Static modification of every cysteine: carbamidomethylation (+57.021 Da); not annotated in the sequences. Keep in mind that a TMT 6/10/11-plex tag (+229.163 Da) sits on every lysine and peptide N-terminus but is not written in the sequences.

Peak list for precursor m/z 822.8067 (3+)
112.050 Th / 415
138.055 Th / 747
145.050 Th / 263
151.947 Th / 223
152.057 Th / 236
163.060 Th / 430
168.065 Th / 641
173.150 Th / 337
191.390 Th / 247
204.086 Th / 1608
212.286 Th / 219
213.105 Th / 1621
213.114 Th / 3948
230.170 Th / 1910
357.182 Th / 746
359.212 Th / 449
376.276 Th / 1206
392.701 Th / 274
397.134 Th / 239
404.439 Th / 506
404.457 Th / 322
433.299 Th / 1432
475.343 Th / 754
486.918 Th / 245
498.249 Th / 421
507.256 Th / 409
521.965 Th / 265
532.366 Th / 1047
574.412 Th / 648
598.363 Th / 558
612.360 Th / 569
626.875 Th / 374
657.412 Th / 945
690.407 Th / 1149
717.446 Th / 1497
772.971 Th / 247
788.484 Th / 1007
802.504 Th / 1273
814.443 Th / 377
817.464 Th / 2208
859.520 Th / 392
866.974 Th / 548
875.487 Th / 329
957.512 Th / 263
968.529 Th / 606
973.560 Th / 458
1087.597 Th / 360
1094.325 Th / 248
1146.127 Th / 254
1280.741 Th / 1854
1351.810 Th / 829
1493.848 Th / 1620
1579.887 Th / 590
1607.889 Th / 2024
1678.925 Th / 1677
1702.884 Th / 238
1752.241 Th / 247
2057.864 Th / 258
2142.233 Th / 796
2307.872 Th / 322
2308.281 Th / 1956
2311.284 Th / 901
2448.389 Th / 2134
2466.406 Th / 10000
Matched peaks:
y(1) 376.276
y(2) 433.299
y(3) 532.366
y(5) 717.446
y(6) 788.484
y(7) 859.520
y(8) 973.560
y(9) 1087.597
b(1) 359.212
b(7)^2+ 612.360
b(8) 1280.741
b(9)^2+ 690.407
b(10) 1493.848
b(11) 1607.889
b(12) 1678.925
b(13)^2+ 875.487
b(13)-NH3^2+ 866.974
a(11) 1579.887
precursor 2466.406
internal-EKLG 657.412
cleaved tag 230.170
Best hit: EAEKLGHGVNNAAGQVGK
Certainty: 99%
Alternatives: none
Modifications: only the fixed ones | Monoisotopic mass: 2465.3959 Da | Explained intensity: 51% | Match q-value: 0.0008 | Measured neutral mass: 2465.398 Da

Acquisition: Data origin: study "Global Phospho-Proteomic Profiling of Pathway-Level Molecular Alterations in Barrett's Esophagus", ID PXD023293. The biological source of the sample is Homo sapiens. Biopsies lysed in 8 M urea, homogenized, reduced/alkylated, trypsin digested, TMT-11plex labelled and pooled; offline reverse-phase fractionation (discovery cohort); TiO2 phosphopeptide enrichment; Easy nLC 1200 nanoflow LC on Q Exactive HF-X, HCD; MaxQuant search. The sample: material: esophageal biopsy; multiplexed: Barrett's esophagus, paired adjacent normal and non-Barrett's control biopsies. Digestion was done with trypsin. Acquisition instrument: Q Exactive HF-X. The software merged each recognised isotope cluster into one peak at charge 1.